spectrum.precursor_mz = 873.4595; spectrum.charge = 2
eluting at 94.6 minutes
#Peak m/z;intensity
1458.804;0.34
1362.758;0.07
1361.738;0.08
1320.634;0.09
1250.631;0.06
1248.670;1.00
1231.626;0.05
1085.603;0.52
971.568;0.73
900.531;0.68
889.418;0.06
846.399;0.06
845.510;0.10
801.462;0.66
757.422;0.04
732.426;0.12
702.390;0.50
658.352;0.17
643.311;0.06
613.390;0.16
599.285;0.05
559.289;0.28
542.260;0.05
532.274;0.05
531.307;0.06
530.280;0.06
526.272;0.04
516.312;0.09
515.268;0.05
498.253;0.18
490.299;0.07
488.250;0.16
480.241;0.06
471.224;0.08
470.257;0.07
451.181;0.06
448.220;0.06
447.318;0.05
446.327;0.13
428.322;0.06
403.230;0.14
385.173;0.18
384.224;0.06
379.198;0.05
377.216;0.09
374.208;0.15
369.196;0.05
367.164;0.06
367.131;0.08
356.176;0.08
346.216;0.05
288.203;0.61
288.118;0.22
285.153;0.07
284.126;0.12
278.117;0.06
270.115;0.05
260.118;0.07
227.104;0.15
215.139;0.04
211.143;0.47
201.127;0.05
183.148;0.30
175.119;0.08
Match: TGEPLYNAVVWLDLR [99%]
Chemical formula: C81H124N20O23
Error: -5.9 ppm
Explained intensity: 79%
Observed mass: 1744.904 Da
Cleavage: one end was not made by the enzyme
Residues the ladder does not order: T1-E3
What each peak is: 175.119 (y1), 183.148 (PL-CO internal), 211.143 (PL internal), 227.104 (EP internal), 284.126 (GEP internal), 285.153 (NAV internal), 288.118 (b3), 288.203 (y2), 367.164 (b4-H2O), 374.208 (PLY internal), 384.224 (NAVV internal), 385.173 (b4), 403.230 (y3), 448.220 (YNAV internal), 470.257 (a5), 480.241 (b5-H2O), 488.250 (PLYN internal), 498.253 (b5), 516.312 (y4), 559.289 (PLYNA internal), 643.311 (b6-H2O), 658.352 (PLYNAV internal), 702.390 (y5), 801.462 (y6), 846.399 (b8), 900.531 (y7), 971.568 (y8), 1085.603 (y9), 1231.626 (y10-NH3), 1248.670 (y10), 1361.738 (y11), 1458.804 (y12)

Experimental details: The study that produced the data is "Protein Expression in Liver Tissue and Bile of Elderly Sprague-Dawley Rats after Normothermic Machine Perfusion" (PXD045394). The sample comes from Rattus norvegicus. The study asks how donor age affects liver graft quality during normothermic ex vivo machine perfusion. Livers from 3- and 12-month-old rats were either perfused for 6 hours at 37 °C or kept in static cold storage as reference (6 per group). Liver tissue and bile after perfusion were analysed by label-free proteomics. Recorded for this sample: strain: Sprague-Dawley; material: liver tissue. Protein digestion was performed with trypsin. Source instrument: impact II.